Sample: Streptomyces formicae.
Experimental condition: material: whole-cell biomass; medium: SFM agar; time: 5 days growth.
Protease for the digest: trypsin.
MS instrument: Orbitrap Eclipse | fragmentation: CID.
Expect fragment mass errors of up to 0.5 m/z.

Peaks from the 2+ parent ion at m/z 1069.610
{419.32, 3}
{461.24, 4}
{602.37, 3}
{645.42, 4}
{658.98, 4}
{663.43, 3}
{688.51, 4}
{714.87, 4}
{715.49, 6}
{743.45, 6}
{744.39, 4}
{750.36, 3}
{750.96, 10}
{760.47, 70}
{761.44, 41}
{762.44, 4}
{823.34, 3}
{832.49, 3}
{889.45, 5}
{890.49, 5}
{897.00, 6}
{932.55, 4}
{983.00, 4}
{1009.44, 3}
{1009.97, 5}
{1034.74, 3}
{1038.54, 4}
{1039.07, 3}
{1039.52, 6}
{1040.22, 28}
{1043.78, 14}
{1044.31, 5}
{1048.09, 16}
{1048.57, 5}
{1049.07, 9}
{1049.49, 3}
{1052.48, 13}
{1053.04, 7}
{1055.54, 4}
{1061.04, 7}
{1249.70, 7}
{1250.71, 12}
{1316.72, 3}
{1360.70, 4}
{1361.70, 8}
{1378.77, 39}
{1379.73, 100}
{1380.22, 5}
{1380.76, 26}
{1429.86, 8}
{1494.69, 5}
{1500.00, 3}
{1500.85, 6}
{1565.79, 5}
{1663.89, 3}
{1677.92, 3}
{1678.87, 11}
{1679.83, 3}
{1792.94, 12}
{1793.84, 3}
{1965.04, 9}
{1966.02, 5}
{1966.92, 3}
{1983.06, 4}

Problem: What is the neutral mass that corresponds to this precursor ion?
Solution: From (m/z − 1.00728) × 2 we get 2137.205 Da.

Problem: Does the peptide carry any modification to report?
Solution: Yes (a TMTpro tag on the N-terminus).

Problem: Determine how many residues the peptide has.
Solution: The peptide has 16 residues.

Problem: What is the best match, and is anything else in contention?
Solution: [TMTpro]-RLADELVTLLAYEATR - 0.99

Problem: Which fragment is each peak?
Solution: b4 = 760.47; b4 M+1 = 761.44; y12 = 1378.77; b11²⁺ = 750.96; y12-NH3 = 1361.70; y11 = 1249.70; b4-NH3 = 743.45; b5 = 889.45; b1 = 461.24; b4-NH3 M+1 = 744.39; y12-H2O = 1360.70; b3 = 645.42; y15 = 1677.92; b11 = 1500.00; y7 = 823.34

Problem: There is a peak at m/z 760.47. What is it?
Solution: The peak at m/z 760.47 is b4: the first 4 residues (RLAD), charge 1+.

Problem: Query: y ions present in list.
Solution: y7, y11, y12 and y15.

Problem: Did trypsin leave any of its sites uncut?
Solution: 1 skipped, after R1.